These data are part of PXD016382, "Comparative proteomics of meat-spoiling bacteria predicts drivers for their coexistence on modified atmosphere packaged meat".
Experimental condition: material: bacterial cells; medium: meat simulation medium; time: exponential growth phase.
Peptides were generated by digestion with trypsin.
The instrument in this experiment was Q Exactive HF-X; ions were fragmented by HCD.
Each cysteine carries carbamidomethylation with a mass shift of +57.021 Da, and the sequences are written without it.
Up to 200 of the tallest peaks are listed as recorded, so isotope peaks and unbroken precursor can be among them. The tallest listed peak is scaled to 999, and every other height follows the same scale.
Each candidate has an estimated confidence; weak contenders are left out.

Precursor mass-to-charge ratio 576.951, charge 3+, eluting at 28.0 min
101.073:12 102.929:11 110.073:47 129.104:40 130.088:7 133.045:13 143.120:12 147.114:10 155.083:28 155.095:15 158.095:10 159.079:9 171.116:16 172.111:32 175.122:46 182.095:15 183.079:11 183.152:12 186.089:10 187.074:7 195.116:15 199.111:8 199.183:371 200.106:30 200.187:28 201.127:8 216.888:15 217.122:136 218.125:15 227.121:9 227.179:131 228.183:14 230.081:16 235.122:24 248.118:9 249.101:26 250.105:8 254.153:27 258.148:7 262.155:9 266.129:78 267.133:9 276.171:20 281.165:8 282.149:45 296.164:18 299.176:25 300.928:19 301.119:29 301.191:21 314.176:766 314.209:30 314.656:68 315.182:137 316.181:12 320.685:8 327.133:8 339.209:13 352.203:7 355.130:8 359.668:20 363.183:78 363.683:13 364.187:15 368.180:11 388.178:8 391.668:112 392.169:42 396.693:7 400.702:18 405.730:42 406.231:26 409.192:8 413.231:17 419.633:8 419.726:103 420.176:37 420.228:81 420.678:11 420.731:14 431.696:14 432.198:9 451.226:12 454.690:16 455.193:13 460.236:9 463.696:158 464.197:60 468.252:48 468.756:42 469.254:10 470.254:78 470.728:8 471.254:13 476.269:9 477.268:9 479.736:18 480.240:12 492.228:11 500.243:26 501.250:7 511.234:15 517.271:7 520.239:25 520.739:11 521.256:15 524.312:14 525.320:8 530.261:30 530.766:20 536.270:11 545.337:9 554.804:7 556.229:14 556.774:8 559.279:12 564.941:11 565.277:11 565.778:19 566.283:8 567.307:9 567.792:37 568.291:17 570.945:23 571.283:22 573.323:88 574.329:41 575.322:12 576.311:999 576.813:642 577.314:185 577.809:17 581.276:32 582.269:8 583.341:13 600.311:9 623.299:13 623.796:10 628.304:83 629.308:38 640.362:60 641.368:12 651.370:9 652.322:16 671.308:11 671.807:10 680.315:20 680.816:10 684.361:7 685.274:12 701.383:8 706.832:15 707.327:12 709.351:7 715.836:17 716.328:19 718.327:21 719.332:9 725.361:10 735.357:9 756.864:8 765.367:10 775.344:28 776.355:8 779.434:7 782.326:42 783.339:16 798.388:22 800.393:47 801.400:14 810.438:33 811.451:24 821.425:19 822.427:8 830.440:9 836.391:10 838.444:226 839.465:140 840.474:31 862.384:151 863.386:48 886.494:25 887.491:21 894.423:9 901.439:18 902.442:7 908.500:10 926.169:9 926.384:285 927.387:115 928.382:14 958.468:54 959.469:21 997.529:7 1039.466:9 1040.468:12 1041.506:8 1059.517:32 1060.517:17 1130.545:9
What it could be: {"QAVANDATGTCGIGHTR": "very strong, 99%"}
Molecular formula: C68H113N25O26S
Theoretical neutral mass: 1727.8009 Da
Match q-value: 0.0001
Protein: Glutamine--fructose-6-phosphate aminotransferase [isomerizing] (glmS, A0A2X0QFP9)
Residues: 57-73
Order not shown by the fragments: Q1-A2
Annotated peaks: 175.122 y1 +R, 276.171 y2 +T, 413.231 y3 +H, 470.254 y4 +G, 583.341 y5 +I, 640.362 y6 +G, 320.685 y6++, 800.393 y7 +C, 400.702 y7++, 901.439 y8 +T, 451.226 y8++, 958.468 y9 +G, 479.736 y9++, 1059.517 y10 +T, 530.261 y10++, 1130.545 y11 +A, 565.778 y11++, 623.299 y12++ +D, 680.315 y13++ +N, 715.836 y14++ +A, 765.367 y15++ +V, 200.106 b2 +QA, 299.176 b3 +V, 158.095 y1-NH3, 470.728 y9-H2O++, 1041.506 y10-H2O, 521.256 y10-H2O++, 556.774 y11-H2O++, 671.308 y13-H2O++, 706.832 y14-H2O++, 756.864 y15-NH3++, 182.095 b2-H2O, 183.079 b2-NH3, 281.165 b3-H2O, 282.149 b3-NH3, 352.203 b4-H2O, 581.276 b6-H2O, 652.322 b7-H2O, 718.327 b15-H2O++, 101.073 a1, 172.111 a2, 570.945 prec-H2O+++, 110.073 imm(H), 133.045 imm(C(cam)), 471.254 y4 M+1, 480.240 y9++ M+1, 530.766 y10++ M+1, 566.283 y11++ M+1, 571.283 prec-H2O+++ M+1, 623.796 y12++ M+1, 641.368 y6 M+1, 671.807 y13-H2O++ M+1, 680.816 y13++ M+1, 707.327 y14-H2O++ M+1, 801.400 y7 M+1, 902.442 y8 M+1, 959.469 y9 M+1, 1060.517 y10 M+1